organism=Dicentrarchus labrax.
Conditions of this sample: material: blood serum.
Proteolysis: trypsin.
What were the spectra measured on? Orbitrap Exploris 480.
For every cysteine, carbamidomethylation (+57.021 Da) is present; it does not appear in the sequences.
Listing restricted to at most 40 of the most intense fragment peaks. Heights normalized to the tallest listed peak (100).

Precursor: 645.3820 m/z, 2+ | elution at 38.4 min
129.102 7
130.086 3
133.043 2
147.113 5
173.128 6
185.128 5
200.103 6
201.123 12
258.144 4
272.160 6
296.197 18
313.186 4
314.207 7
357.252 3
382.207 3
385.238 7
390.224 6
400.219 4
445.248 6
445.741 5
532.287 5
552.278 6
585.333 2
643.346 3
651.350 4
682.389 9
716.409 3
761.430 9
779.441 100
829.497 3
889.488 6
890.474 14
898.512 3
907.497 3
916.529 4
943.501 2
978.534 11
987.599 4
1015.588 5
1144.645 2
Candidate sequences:
#1 RPVSYLLSVQK (confidence 90%)
Elemental formula: C59H100N16O16
Mass error: -0.7 ppm
Explained intensity: 13%
Backbone bonds with an ion: 5 of 10
Source protein: Complement C4B (Chido/Rodgers blood group) (LOC127366977, A0A8C4ES51)
Taxon: Dicentrarchus labrax
Neutral mass: 1288.749 Da
Peak labels:
ion	m/z
y1-H2O	129.102
y1-NH3	130.086
y1	147.113
y2-NH3	258.144
b6	716.409
b7	829.497
b8-H2O	898.512
b8	916.529
a9	987.599
b9	1015.588